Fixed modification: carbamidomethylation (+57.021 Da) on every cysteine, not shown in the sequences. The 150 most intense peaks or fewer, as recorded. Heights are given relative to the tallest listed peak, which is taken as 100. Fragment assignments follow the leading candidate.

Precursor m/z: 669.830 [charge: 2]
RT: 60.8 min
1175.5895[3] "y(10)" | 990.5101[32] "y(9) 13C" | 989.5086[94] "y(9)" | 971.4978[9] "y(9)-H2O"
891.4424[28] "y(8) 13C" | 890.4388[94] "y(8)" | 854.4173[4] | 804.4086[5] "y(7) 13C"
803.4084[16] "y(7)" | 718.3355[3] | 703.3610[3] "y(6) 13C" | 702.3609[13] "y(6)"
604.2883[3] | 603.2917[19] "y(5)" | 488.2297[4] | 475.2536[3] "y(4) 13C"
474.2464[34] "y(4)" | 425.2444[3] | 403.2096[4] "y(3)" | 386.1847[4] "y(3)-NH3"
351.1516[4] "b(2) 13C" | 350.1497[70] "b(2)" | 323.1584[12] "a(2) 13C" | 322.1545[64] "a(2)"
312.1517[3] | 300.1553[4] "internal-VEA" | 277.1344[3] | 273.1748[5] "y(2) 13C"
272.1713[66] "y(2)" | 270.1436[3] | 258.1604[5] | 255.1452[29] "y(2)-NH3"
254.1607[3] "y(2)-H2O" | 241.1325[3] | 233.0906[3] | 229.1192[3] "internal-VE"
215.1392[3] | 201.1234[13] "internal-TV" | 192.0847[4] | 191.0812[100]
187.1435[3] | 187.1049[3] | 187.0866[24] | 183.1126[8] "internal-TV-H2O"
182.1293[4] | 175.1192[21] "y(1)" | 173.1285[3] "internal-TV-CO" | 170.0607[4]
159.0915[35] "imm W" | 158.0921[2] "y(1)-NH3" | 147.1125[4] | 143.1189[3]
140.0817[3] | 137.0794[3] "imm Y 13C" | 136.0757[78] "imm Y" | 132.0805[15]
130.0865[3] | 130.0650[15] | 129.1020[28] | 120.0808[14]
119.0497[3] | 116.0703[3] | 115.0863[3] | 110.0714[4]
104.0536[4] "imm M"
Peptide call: YWVSTVEAMPR (99%)
Modified residues: none
Calculated monoisotopic mass: 1337.6438 Da
Explained intensity: 74%
Cleavages seen: 10 of 10
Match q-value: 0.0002

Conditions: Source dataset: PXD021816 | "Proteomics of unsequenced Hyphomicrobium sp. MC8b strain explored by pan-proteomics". Sample species: Hyphomicrobium sp. MC8b. Sample conditions: strain: MC8b; material: cells; medium: mineral minimal medium; time: exponential phase; genome: PRJEB40967. Peptides were produced with trypsin as the protease. For these measurements the instrument was Q Exactive HF.